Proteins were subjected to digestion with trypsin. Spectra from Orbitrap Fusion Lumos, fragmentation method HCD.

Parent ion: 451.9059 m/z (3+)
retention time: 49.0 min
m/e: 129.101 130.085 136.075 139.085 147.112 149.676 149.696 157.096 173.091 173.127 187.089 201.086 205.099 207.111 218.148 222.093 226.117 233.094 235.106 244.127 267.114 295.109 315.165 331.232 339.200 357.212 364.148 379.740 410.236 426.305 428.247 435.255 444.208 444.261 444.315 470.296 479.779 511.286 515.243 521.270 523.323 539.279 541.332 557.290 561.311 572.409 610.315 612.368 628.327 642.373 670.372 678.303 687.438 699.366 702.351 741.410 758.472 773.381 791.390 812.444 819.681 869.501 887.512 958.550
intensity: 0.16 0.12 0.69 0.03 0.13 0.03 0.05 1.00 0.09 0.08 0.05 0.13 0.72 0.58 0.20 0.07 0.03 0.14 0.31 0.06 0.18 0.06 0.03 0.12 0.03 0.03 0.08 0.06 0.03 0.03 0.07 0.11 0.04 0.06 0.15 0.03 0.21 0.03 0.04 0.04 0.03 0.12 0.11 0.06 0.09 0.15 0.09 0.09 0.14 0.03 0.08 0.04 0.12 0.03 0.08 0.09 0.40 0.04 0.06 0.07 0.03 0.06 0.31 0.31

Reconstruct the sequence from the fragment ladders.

The precursor appears at m/z 451.9059 with charge 3+; its neutral mass is 1352.696 Da.

y-ion ladder, read starting at the C-terminus, from H2O plus a proton (19.018):
y1 147.112: +128.094 = K
y2 218.148: +71.036 = A
y3 331.232: +113.084 = L/I
y4 444.315: +113.083 = L/I
y5 572.409: +128.094 = K
y6 687.438: +115.029 = D
y7 758.472: +71.034 = A
y8 887.512: +129.040 = E
y9 958.550: +71.038 = A
Spacing between the final y ion and MH+: 395.15 = an unread stretch

These steps get as far as [gap 395.15]AEADKLLAK, leaving the gaps open. Mass does not tell L from I, so L stands for either.

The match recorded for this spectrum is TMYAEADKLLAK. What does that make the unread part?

TMY weighs 395.151, for the gap of 395.15.
Whole peptide: calculated 1352.701 Da, measured 1352.696.

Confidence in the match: 99%
Peak labels: 129.101 y1-18, 130.085 y1-17, 136.075 immonium Y, 147.112 y1, 173.091 AE-28 internal, 201.086 AE internal, 205.099 a2, 207.111 YA-28 internal, 218.148 y2, 233.094 b2, 235.106 YA internal, 244.127 DK internal, 267.114 MY-28 internal, 295.109 MY internal, 315.165 ADK internal, 331.232 y3, 357.212 DKL internal, 364.148 YAE internal, 379.740 y7^2, 426.305 y4-18, 428.247 ADKL internal, 435.255 y8-18^2, 444.208 EADK internal, 444.261 y8^2, 444.315 y4, 470.296 DKLL internal, 479.779 y9^2, 561.311 y10^2, 572.409 y5, 687.438 y6, 758.472 y7, 869.501 y8-18, 887.512 y8, 958.550 y9